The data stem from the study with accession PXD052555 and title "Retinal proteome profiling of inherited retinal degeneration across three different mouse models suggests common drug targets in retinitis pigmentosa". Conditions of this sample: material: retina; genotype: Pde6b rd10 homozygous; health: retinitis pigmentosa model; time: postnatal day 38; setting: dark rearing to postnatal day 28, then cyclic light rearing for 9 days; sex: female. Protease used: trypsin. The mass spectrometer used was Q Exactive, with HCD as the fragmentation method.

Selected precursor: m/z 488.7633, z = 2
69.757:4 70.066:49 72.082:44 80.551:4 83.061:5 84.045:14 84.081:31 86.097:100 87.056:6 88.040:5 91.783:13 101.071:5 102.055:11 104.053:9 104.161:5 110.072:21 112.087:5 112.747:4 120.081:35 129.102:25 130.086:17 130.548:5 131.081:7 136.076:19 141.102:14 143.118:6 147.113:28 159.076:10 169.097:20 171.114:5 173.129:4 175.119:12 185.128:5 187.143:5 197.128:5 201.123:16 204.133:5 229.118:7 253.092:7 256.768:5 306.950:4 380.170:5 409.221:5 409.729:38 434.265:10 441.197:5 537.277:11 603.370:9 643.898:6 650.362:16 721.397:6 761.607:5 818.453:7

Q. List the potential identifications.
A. ASPAIQSFR
Conf.: 99%
Other candidates: none

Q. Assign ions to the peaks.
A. imm(P) (70.066) | imm(Q-NH3) (84.045) | imm(L/I) (86.097) | imm(Q) (101.071) | imm(R-NH3) (112.087) | imm(F) (120.081) | a2 (131.081) | PA-CO internal (141.102) | b2 (159.076) | PA internal (169.097) | y1 (175.119) | AI internal (185.128) | y3 (409.221) | y7++ (409.729) | y4 (537.277) | y5 (650.362) | y6 (721.397) | y7 (818.453)

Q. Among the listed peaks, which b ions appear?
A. b2.

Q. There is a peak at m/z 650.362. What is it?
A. m/z 650.362 is labelled y5, which refers to the last 5 residues (IQSFR), charge 1+.

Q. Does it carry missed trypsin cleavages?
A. It has none.